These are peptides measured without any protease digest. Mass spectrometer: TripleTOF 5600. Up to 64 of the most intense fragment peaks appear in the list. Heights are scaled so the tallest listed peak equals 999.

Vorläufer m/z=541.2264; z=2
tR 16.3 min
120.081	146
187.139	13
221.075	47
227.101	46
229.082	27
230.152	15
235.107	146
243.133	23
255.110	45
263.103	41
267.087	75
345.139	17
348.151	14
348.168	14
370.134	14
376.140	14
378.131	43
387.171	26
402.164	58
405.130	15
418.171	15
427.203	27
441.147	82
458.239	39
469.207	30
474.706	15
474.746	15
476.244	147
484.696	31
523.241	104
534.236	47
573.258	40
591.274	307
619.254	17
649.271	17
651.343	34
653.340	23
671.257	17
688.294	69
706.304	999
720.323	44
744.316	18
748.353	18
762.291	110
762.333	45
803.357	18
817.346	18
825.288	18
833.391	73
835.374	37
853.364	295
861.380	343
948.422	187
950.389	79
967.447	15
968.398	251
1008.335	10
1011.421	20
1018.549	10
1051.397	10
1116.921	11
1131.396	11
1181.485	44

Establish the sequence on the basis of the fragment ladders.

The precursor sits at m/z 541.2264 with charge 2+, so the neutral mass is 1080.438 Da.

Starting from water plus a proton (19.018), the y series reads from the C-terminus:
y2 221.075: +202.057 = maybe D + S; order not shown
y4 476.244: +255.169 = maybe R + V; order not shown
y5 591.274: +115.030 = D
y6 706.304: +115.030 = D
y7 853.364: +147.060 = F
y8 968.398: +115.034 = D
Going from the last y ion to the whole peptide (MH+): 113.05 = A with the terminal +42.01

Series: b; read from: N-terminus; start: a proton (1.007):
b2 229.082: +228.075 = maybe M + P, or N + N; order not shown
b3 376.140: +147.058 = F
b? 762.291: +386.151 = a gap (residues unknown)
Subtract the last b ion from the whole peptide (MH+, less water): 301.14 = a gap (residues unknown)

Between the cleavages of b 762.291 and y 476.244, by the precursor mass: 156.08 = R
Between the cleavages of b 762.291 and y 221.075, by the precursor mass: 99.09 = V

Result: (+42.01)-ADFDDRV[202.057], incomplete where a mass is shown.

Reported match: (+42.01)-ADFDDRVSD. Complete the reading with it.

202.057 = SD (calculated 202.059)
Whole peptide: calculated 1080.436 Da, measured 1080.438.

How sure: confident
Annotation: {"120.081": "imm. F", "221.075": "y2", "229.082": "b2", "235.107": "int DF-CO", "263.103": "int DF", "345.139": "y6-NH3++", "348.151": "a3", "376.140": "b3", "378.131": "int DFD", "418.171": "y7-H2O++", "427.203": "y7++", "458.239": "y4-H2O", "474.706": "b8++", "476.244": "y4", "484.696": "y8++", "534.236": "int FDDR", "573.258": "y5-H2O", "591.274": "y5", "688.294": "y6-H2O", "706.304": "y6", "744.316": "b6-H2O", "762.291": "b6", "835.374": "y7-H2O", "853.364": "y7", "861.380": "b7", "948.422": "b8", "950.389": "y8-H2O", "968.398": "y8"}